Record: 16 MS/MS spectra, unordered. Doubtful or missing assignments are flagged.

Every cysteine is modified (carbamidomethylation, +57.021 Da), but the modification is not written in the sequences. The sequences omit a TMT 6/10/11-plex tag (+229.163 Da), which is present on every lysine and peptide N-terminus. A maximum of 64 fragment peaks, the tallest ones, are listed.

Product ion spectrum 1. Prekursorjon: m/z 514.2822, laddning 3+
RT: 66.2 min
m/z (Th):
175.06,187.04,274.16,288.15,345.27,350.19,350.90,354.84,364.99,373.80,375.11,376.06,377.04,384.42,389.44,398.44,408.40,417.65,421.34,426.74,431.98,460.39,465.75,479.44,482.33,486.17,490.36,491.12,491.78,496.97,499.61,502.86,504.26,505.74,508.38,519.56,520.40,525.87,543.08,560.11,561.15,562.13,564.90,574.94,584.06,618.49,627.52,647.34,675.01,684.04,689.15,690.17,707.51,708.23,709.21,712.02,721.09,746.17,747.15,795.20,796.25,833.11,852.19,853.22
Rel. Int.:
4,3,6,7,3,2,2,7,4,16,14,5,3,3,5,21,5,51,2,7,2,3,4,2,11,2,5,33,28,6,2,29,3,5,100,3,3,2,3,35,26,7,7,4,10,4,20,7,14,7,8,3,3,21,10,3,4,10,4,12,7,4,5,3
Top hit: FIAFSGEGQSLR [99%]
Modified residues: only the fixed ones
Calculated mass: 1539.8248 Da
Species: Mus musculus
Matched peaks:
175.06	y(1)
288.15	y(2)
373.80	y(7)^2
375.11	y(3)
376.06	y(3) isotope
417.65	y(8)^2 or b(6)-H2O^2
482.33	b(7)-H2O^2 or y(9)-NH3^2
491.12	b(7)^2 or y(9)^2
508.38	parent-H2O^3
519.56	b(8)^2
560.11	y(5)
584.06	b(9)^2
627.52	b(10)^2
689.15	y(6)
708.23	b(4)
709.21	b(4) isotope
746.17	y(7)
747.15	y(7) isotope
795.20	b(5)
796.25	b(5) isotope

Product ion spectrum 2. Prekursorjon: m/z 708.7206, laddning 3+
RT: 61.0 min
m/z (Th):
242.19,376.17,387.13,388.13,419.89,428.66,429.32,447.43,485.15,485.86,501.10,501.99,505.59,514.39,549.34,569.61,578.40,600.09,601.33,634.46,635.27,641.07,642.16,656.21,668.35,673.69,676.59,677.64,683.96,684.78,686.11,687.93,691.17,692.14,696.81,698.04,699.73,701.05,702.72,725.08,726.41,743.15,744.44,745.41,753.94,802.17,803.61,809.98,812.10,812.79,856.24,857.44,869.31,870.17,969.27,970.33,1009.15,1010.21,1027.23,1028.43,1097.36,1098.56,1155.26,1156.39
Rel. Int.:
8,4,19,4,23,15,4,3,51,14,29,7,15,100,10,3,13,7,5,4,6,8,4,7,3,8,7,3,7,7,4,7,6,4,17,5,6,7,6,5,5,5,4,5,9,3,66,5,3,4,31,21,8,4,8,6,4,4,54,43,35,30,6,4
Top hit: TEPVSILQPQTTVNPDR [99%]
Modified residues: only the fixed ones
Calculated mass: 2123.1425 Da
Species: Mus musculus
Matched peaks:
387.13	y(3)
388.13	y(3) isotope
428.66	b(6)^2
485.15	b(7)^2
501.10	y(4)
501.99	y(4) isotope
505.59	y(9)-NH3^2 or y(9)-H2O^2
514.39	y(9)^2
549.34	b(8)^2
578.40	y(10)^2
600.09	y(5)
656.21	b(4)
691.17	y(12)^2
701.05	y(6)
743.15	b(5)
753.94	b(12)-H2O^2
802.17	y(7)
803.61	b(13)-H2O^2
856.24	b(6)
869.31	b(14)^2
969.27	b(7)
970.33	b(7) isotope
1027.23	y(9)
1028.43	y(9) isotope
1097.36	b(8)
1098.56	b(8) isotope
1155.26	y(10)
1156.39	y(10) isotope

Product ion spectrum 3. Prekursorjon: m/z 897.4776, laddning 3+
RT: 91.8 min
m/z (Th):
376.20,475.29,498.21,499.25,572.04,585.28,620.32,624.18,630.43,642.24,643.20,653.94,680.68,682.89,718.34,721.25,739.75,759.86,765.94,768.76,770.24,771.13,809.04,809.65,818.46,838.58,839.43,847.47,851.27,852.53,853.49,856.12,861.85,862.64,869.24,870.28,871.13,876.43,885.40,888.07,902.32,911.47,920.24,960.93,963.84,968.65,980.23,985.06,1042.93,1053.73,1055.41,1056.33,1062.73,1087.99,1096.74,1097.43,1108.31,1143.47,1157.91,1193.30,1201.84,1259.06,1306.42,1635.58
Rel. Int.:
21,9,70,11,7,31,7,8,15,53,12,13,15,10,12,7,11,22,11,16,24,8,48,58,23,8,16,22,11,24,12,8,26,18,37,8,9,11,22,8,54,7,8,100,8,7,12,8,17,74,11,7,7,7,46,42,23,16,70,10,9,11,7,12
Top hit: VDGSQDAQLYETVSVVQGSPILR [90%]
Modified residues: only the fixed ones
Calculated mass: 2689.4126 Da
Species: Mus musculus
Matched peaks:
498.21	y(4)
499.25	y(4) isotope
585.28	y(5)
624.18	y(6)-H2O
642.24	y(6)
643.20	y(6) isotope
653.94	b(10)^2
718.34	b(11)^2
759.86	b(12)-H2O^2
768.76	b(12)^2
770.24	y(7)
771.13	y(7) isotope
818.46	b(13)^2
861.85	b(14)^2
869.24	y(8)
870.28	y(8) isotope
902.32	b(7)
911.47	b(15)^2
960.93	b(16)^2
968.65	y(9)
1042.93	y(19)-H2O^2
1053.73	b(18)^2
1055.41	y(10)
1056.33	y(10) isotope
1087.99	b(19)-H2O^2
1096.74	b(19)^2
1143.47	b(9)
1201.84	b(21)^2
1259.06	b(22)^2
1306.42	b(10)
1635.58	b(13)

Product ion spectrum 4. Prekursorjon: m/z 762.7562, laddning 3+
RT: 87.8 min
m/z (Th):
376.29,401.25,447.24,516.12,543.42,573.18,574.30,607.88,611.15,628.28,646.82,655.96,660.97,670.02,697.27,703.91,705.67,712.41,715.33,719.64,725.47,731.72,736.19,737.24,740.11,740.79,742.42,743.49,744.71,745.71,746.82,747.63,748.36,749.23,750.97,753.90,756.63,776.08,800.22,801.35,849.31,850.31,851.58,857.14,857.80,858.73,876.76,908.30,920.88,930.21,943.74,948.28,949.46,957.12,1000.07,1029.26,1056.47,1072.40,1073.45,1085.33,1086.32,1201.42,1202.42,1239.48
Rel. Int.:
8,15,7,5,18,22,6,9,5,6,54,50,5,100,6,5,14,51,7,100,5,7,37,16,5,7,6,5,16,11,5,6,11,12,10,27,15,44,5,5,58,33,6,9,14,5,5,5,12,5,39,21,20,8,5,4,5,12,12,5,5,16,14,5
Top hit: TLALSLEDEHVLYGDIIR [99%]
Modified residues: only the fixed ones
Calculated mass: 2285.2470 Da
Species: Mus musculus
Matched peaks:
401.25	y(3)
516.12	y(4)
543.42	y(9)^2
573.18	y(5)
574.30	y(5) isotope
607.88	y(10)^2
628.28	b(4)
670.02	b(10)^2
697.27	b(5)-H2O
715.33	b(5)
719.64	b(11)^2
736.19	y(6)
737.24	y(6) isotope
756.63	parent-H2O^3
776.08	b(12)^2
849.31	y(7)
850.31	y(7) isotope
857.80	b(13)^2
943.74	b(15)^2
948.28	y(8)
1000.07	b(16)^2
1056.47	b(17)^2
1072.40	b(8)
1085.33	y(9)
1201.42	b(9)
1202.42	b(9) isotope

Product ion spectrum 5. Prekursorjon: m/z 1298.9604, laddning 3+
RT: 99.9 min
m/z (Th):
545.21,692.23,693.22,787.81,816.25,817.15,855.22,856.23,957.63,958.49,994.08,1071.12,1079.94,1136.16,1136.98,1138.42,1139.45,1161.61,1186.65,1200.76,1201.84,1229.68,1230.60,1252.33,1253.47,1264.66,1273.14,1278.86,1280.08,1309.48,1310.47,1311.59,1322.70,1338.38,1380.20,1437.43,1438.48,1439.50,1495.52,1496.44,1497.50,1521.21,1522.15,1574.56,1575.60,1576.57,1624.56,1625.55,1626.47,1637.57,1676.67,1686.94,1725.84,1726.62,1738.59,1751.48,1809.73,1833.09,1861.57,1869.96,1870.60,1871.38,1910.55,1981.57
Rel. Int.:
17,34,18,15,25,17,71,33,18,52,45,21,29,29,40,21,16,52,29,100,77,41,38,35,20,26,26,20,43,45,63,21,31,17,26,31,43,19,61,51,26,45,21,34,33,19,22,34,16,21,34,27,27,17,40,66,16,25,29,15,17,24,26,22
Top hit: SEVFYPGETVVHGPGEATALEWGPNTWMVEYGR [90%]
Modified residues: only the fixed ones
Calculated mass: 3893.8562 Da
Species: Mus musculus
Matched peaks:
545.21	b(3)
692.23	b(4)
693.22	b(4) isotope
787.81	b(12)^2
816.25	b(13)^2
855.22	b(5)
856.23	b(5) isotope
957.63	b(16)^2
1079.94	b(19)^2
1136.16	b(20)^2
1138.42	b(8)
1139.45	b(8) isotope
1200.76	b(21)^2
1229.68	y(22)^2
1252.33	y(10)
1253.47	y(10) isotope
1278.86	y(23)^2
1309.48	y(11)
1338.38	b(10)
1437.43	b(11)
1495.52	y(12)
1496.44	y(12) isotope
1521.21	y(28)^2
1574.56	b(12)
1575.60	b(12) isotope
1624.56	y(13)

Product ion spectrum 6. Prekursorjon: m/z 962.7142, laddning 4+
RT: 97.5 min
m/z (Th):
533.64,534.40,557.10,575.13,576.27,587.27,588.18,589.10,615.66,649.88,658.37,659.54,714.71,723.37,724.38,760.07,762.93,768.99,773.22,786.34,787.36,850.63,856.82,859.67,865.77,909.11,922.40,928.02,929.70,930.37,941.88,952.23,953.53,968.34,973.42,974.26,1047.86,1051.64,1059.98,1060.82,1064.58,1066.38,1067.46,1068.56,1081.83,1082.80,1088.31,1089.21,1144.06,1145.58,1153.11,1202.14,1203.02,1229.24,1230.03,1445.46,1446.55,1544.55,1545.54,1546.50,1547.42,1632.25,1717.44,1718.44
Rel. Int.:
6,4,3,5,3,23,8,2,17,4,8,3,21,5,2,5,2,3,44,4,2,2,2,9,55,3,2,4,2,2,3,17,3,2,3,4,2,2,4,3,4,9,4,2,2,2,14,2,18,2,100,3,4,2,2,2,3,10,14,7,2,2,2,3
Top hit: IGEFCMVYSEVPNFSEPNPEYNTQQAPNK [90%]
Modified residues: only the fixed ones
Calculated mass: 3846.8275 Da
Species: Mus musculus
Matched peaks:
587.27	y(3)
588.18	y(3) isotope
615.66	b(8)^2
773.22	b(11)^2
786.34	y(5)
787.36	y(5) isotope
865.77	y(13)^2
930.37	y(14)^2
952.23	b(14)^2
973.42	y(15)^2
1059.98	b(16)^2
1066.38	b(7)
1067.46	b(7) isotope
1202.14	y(19)^2
1445.46	b(10)
1544.55	b(11)

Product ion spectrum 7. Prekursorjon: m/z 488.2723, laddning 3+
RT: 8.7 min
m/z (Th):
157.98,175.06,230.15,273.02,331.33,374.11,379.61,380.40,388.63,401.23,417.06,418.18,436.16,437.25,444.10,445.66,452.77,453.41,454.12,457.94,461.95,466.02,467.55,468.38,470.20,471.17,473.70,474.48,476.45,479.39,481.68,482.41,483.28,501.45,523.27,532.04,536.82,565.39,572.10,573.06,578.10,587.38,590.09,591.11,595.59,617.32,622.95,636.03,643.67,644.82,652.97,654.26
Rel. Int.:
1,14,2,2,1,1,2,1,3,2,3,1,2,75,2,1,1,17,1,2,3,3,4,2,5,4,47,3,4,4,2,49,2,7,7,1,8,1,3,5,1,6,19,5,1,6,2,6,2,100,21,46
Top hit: GKNDQATDR [99%]
Modified residues: only the fixed ones
Calculated mass: 1461.7941 Da
Species: Mus musculus
Matched peaks:
175.06	y(1)
437.25	b(4)^2
482.41	parent-H2O^3
536.82	b(6)^2
587.38	b(7)^2
590.09	y(5)
591.11	y(5) isotope
644.82	b(8)^2

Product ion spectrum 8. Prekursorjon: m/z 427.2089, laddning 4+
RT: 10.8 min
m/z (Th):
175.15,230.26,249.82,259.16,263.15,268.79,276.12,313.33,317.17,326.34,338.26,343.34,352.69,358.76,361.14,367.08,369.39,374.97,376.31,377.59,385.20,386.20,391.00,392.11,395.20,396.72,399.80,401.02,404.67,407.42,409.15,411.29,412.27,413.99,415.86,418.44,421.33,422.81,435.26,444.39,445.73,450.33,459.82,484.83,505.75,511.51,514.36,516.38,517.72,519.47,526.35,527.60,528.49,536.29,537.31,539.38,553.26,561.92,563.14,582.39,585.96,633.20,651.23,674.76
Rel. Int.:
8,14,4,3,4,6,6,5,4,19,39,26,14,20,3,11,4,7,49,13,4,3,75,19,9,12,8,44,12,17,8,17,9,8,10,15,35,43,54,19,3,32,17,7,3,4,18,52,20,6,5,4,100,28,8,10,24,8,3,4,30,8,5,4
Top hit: QCDREHDCK [99%]
Modified residues: only the fixed ones
Calculated mass: 1704.8078 Da
Species: Mus musculus
Matched peaks:
326.34	y(3)^2
358.76	y(6)^3
376.31	y(1)
395.20	b(4)^2 or y(4)^2
422.81	parent-H2O^4
444.39	b(8)^3 or y(8)-H2O^3
450.33	y(8)^3 or y(5)-H2O^2
528.49	b(6)^2
536.29	y(2)
585.96	b(7)^2
633.20	b(3)
651.23	y(3)
674.76	y(8)^2

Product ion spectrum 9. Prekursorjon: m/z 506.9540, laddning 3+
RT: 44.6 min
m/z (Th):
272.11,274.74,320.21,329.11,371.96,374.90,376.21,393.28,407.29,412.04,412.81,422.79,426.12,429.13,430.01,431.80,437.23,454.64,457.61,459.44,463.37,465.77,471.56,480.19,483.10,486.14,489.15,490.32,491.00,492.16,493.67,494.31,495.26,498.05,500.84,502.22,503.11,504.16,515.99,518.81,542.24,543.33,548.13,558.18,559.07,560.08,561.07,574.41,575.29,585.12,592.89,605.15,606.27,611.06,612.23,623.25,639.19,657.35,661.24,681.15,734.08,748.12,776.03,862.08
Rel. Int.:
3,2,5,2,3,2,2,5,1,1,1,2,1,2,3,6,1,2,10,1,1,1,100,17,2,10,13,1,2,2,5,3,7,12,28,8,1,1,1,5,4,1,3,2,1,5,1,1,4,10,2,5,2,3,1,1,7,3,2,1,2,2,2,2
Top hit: QVTVQEGPLYR [99%]
Modified residues: only the fixed ones
Calculated mass: 1517.8405 Da
Species: Mus musculus
Matched peaks:
393.28	b(5)^2
429.13	a(2)
431.80	y(7)^2
457.61	b(6)^2
486.14	b(7)^2
500.84	parent-H2O^3
548.13	y(4)
605.15	y(5)
606.27	y(5) isotope
657.35	b(4)

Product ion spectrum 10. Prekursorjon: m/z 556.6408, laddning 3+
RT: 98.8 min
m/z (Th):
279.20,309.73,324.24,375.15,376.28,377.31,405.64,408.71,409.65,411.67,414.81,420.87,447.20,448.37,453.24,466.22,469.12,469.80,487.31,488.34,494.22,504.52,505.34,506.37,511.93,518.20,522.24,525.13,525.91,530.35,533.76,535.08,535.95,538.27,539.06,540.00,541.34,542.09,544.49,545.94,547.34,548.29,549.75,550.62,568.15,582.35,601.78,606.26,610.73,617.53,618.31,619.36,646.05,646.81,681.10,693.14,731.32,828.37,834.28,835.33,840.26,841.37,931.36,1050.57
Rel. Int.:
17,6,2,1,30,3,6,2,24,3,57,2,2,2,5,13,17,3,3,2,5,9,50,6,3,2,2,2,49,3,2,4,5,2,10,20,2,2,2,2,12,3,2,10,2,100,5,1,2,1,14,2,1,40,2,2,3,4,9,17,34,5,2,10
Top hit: CSESFPLLEK [99%]
Modified residues: only the fixed ones
Calculated mass: 1666.9006 Da
Species: Mus musculus
Matched peaks:
309.73	y(3)^2
376.28	y(1)
377.31	y(1) isotope
411.67	b(5)-H2O^2
414.81	y(5)^2
469.12	b(6)^2
487.31	y(2)-H2O
505.34	y(2)
506.37	y(2) isotope
525.91	b(7)^2
550.62	parent-H2O^3
582.35	b(8)^2
618.31	y(3)
619.36	y(3) isotope
646.81	b(9)^2
840.26	b(5)
841.37	b(5) isotope
1050.57	b(7)

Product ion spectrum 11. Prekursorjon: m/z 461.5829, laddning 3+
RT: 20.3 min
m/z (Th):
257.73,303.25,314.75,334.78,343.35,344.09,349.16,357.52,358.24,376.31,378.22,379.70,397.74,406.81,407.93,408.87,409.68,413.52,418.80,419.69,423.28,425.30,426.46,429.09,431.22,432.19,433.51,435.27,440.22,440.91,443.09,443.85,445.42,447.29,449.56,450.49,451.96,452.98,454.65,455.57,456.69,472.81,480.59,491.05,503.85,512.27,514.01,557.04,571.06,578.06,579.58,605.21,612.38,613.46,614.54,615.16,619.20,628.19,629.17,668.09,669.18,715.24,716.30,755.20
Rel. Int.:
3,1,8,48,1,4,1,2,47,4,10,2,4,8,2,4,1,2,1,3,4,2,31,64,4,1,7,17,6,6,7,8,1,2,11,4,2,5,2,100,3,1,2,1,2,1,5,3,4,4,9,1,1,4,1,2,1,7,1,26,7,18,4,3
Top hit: AAGGAASPGPGGGAR [99%]
Modified residues: only the fixed ones
Calculated mass: 1381.7265 Da
Species: Mus musculus
Matched peaks:
314.75	b(6)^2
334.78	y(8)^2
344.09	a(2)
358.24	b(7)^2
378.22	y(9)^2
406.81	b(8)^2
429.09	b(3)
435.27	b(9)^2
449.56	y(11)^2
455.57	parent-H2O^3
571.06	y(7)
628.19	b(6)
629.17	b(6) isotope
668.09	y(8)
669.18	y(8) isotope
715.24	b(7)
716.30	b(7) isotope
755.20	y(9)

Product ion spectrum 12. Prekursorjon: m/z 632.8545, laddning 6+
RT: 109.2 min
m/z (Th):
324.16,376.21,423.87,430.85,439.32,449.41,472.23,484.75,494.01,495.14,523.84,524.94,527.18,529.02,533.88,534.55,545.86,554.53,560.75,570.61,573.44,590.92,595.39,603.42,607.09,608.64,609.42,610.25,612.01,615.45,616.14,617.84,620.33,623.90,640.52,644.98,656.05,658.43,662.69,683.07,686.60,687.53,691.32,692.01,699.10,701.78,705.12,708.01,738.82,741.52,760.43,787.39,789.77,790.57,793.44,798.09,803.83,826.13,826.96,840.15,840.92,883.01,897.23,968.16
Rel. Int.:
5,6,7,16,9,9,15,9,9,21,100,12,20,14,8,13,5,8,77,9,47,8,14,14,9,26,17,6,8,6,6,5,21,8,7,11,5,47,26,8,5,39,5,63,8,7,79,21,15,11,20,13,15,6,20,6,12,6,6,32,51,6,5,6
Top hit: QGLYDRLPPLPVTPGMEGAGVVVAVGEGVGDRK [90%]
Modified residues: only the fixed ones
Calculated mass: 3791.0810 Da
Species: Mus musculus
Matched peaks:
324.16	y(3)^2
376.21	y(1)
430.85	y(6)^2
523.84	y(8)^2
573.44	y(9)^2
658.43	y(11)^2
691.32	b(4)
692.01	b(10)^2
705.12	y(20)^3
708.01	y(12)^2
840.92	b(13)^2 or y(16)-H2O^2

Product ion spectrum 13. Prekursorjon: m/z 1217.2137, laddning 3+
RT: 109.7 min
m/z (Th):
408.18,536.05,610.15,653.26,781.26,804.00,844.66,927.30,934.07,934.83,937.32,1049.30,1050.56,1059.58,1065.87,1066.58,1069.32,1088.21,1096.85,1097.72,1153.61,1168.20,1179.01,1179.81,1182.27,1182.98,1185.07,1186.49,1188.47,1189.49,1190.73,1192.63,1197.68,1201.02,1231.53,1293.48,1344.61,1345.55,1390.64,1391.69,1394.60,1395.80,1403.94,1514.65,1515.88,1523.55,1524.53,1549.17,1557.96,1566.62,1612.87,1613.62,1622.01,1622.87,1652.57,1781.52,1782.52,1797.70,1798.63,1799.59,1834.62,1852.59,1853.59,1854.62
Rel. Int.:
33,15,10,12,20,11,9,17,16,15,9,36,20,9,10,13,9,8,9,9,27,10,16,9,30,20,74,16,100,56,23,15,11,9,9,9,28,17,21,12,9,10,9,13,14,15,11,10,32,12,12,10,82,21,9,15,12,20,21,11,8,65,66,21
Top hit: SVEEEMDPM[Oxidation]TEEEAPDAGLGVPQQDAIQPEY [75%]; alternatively SVEEEM[Oxidation]DPMTEEEAPDAGLGVPQQDAIQPEY [10%]
Species: Mus musculus
Matched peaks (best match):
408.18	y(3)
536.05	y(4)
1049.30	b(7)
1059.58	b(17)-H2O^2
1096.85	b(18)^2
1153.61	b(19)^2
1182.27	b(20)^2
1188.47	y(10)
1189.49	y(10) isotope
1231.53	b(21)^2
1293.48	b(9)
1344.61	y(12)
1345.55	y(12) isotope
1394.60	b(10)
1514.65	y(14)
1523.55	b(11)
1524.53	b(11) isotope
1557.96	b(27)^2
1612.87	b(28)-H2O^2
1622.01	b(28)^2
1652.57	b(12)
1781.52	b(13)
1782.52	b(13) isotope
1797.70	y(17)
1798.63	y(17) isotope
1834.62	b(14)-H2O
1852.59	b(14)
1853.59	b(14) isotope

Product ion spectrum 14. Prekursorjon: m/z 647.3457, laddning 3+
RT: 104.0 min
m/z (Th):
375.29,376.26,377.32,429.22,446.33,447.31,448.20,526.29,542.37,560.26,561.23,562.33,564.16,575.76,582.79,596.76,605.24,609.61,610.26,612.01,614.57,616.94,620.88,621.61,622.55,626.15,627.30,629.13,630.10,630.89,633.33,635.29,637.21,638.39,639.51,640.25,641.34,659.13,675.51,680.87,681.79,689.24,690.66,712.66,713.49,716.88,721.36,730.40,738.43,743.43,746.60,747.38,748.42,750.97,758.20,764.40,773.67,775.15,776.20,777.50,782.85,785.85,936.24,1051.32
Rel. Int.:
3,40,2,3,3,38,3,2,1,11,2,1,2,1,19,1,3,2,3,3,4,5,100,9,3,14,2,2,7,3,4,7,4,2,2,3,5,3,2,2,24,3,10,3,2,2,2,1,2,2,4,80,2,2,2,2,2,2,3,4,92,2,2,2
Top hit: CMSQSLDLSELAK [90%]
Modified residues: only the fixed ones
Calculated mass: 1939.0160 Da
Species: Mus musculus
Matched peaks:
376.26	y(1)
377.32	y(1) isotope
429.22	y(2)-H2O
447.31	y(2)
448.20	y(2) isotope
560.26	y(3)
561.23	y(3) isotope
582.79	b(8)^2
626.15	b(9)^2
681.79	b(10)-H2O^2
689.24	y(4)
690.66	b(10)^2
747.38	b(11)^2
782.85	b(12)^2
936.24	b(6)

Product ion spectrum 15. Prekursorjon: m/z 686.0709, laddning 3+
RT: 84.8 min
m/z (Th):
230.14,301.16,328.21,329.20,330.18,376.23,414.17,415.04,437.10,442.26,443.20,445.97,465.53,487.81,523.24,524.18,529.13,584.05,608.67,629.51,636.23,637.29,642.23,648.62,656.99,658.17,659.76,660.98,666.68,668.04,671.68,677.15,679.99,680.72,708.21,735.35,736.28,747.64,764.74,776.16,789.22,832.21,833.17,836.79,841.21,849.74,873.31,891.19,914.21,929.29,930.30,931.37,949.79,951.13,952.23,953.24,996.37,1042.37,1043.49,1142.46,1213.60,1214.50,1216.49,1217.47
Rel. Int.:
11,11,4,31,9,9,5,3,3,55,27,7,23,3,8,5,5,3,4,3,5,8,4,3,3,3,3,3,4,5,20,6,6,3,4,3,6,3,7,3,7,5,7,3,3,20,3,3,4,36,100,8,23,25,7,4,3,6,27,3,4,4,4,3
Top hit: EGILFYITPNFRK [90%]
Modified residues: only the fixed ones
Calculated mass: 2055.1923 Da
Species: Mus musculus
Matched peaks:
376.23	y(1)
529.13	b(3)
642.23	b(4)
789.22	b(5)
849.74	y(12)^2
873.31	y(5)-NH3

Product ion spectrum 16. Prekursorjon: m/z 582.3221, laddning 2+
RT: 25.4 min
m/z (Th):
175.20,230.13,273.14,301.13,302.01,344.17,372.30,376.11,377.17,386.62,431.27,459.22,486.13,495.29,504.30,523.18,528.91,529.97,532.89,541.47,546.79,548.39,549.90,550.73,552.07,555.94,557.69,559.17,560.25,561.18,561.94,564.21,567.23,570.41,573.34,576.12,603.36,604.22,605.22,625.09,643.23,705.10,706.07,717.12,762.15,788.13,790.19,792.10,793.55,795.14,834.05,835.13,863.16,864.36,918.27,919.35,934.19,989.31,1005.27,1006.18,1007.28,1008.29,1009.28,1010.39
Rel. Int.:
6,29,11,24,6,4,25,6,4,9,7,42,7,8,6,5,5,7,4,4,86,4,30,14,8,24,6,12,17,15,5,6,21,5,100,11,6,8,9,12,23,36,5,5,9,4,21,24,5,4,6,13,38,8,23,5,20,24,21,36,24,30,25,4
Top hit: AASPSFQAR [99%]
Modified residues: only the fixed ones
Calculated mass: 1162.6298 Da
Species: Mus musculus
Matched peaks:
273.14	a(1)
301.13	b(1)
431.27	a(3)
459.22	b(3)
555.94	b(4)
573.34	parent-H2O^2
625.09	b(5)-H2O
643.23	b(5)
705.10	y(6)
706.07	y(6) isotope
790.19	b(6)
792.10	y(7)
863.16	y(8)
864.36	y(8) isotope
918.27	b(7)
919.35	b(7) isotope
989.31	b(8)

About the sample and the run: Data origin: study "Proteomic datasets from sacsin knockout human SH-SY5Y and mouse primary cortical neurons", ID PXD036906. The origin of the sample is Mus musculus. Proteins were proteolysed with trypsin. Fragmented by CID. MS2 resolution: low (0.5 m/z tolerance).